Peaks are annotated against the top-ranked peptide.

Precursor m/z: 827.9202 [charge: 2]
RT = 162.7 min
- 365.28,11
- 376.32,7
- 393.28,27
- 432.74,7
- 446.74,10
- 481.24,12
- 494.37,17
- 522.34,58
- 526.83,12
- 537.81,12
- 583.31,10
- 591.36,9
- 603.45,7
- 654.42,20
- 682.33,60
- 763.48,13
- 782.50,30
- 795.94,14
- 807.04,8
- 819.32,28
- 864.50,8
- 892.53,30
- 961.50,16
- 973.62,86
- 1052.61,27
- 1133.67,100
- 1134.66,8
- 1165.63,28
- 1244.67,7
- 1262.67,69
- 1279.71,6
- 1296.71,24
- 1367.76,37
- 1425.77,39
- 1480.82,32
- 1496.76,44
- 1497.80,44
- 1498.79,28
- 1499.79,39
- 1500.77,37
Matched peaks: a1 (365.28), b1 (393.28), a2 (494.37), b2 (522.34), y5 (603.45), a3 (654.42), b3 (682.33), y6 (763.48), precursor-H2O++ (819.32), a5 (864.50), b5 (892.53), y8 (973.62), b6 (1052.61), y9 (1133.67), y9 M+1 (1134.66), b7 (1165.63), y10-H2O (1244.67), y10 (1262.67), b8-NH3 (1279.71), b8 (1296.71), b9 (1367.76), b10 (1480.82)
Peptide call: (tmt)-YEC(cam)PIC(cam)LMALR (0.99)
Bond coverage: 9 of 10
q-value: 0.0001
Source protein: TNF receptor-associated factor 6 (TRAF6, Q9Y4K3)
Position in protein: 68-78
Organism: Homo sapiens
Order not fixed by the main ion series: P4-I5

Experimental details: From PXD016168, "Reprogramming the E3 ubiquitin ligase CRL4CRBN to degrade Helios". In terms of species, the sample is from Homo sapiens. Enzyme: trypsin. MS2 spectra: CID, acquired on Orbitrap Fusion Lumos. Fragment m/z values are accurate only to about 0.5.